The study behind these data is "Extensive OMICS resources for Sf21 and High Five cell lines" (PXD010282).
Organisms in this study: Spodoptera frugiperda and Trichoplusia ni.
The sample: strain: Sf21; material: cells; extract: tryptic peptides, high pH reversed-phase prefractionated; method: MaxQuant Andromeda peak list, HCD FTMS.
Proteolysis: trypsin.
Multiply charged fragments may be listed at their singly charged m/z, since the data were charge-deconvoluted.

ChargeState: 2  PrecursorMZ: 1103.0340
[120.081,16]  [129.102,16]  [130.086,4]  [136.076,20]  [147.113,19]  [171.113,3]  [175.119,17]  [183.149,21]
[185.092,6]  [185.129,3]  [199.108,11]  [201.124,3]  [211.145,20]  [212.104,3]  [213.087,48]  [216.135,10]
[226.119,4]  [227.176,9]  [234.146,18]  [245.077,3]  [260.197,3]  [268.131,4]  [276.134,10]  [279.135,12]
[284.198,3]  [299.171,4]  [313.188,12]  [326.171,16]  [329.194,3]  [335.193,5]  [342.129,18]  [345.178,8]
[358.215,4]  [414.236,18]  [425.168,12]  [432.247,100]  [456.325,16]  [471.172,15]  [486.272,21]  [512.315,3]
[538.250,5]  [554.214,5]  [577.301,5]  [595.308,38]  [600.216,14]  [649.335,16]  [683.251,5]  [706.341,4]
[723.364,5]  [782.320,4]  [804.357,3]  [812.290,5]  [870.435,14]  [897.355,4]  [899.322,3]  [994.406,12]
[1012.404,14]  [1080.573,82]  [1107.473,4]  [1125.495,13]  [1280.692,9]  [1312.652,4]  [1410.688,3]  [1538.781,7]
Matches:
- IPDPDEEESLPIFQYPTSK 99%
Chemical formula: C100H149N21O35
Monoisotopic mass: 2204.0525 Da
Error: +0.4 ppm
Measured neutral mass: 2204.053 Da
Residues whose order the peaks leave open: I1-P2, P4-D5, P11-I12
Peak annotations: 432.247: y4; 1080.573: y9; 213.087: int(PD); 595.308: y5; 183.149: a2; 486.272: int(PIFQ); 136.076: immonium Y; 211.145: b2; 147.113: y1; 342.129: int(PDE); 234.146: y2; 414.236: y4-H2O; 120.081: immonium F; 129.102: y1-H2O; 326.171: b3; 649.335: int(PIFQY); 471.172: int(PDEE); 1012.404: b9; 600.216: int(PDEEE); 870.435: y7; 1125.495: b10; 425.168: int(PDPD); 994.406: b9-H2O; 199.108: int(PT); 276.134: int(FQ); 216.135: y2-H2O; 1280.692: y11; 1538.781: y13; 185.092: int(PD-CO); 683.251: int(PDPDEE); 577.301: y5-H2O; 538.250: b5; 335.193: y3; 723.364: y6; 1107.473: b10-H2O; 358.215: int(PIF); 130.086: y1-NH3; 706.341: y6-NH3; 201.124: int(SL); 245.077: int(DE); 171.113: int(PT-CO)